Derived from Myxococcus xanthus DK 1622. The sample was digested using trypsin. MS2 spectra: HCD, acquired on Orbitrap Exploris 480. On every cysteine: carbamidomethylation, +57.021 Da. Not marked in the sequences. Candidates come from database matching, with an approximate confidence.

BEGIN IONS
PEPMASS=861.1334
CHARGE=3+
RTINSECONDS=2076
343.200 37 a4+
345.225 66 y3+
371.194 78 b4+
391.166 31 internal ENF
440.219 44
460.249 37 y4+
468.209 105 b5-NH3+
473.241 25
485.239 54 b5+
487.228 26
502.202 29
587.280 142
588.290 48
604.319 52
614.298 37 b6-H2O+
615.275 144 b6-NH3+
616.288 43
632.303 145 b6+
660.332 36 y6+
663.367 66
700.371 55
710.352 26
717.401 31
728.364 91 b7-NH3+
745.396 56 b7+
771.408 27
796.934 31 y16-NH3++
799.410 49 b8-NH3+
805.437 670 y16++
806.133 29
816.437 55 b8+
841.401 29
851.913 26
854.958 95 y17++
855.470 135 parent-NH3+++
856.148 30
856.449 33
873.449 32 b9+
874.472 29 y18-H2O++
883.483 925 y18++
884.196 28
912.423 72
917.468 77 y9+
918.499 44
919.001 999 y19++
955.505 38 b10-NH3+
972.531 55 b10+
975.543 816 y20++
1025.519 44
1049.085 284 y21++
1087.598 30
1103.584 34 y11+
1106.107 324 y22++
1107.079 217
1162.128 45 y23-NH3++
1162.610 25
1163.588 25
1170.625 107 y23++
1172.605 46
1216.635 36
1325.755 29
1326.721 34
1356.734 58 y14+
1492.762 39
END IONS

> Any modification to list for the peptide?
Modifications to report: none.

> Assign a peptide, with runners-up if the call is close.
1. AGLENFLAGVPRPGVSVGTVAEDAVR, 0.99

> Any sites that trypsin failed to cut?
Zero.

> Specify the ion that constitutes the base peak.
Assignment for m/z 919.001: y19++, i.e. the last 19 residues (AGVPRPGVSVGTVAEDAVR), charge 2+.

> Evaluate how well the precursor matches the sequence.
Theoretical m/z = 861.1293, thus error = +4.8 ppm.

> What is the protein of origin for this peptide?
Polyketide synthase type I (MXAN_4530, Q1D3S5), residues 657 to 682.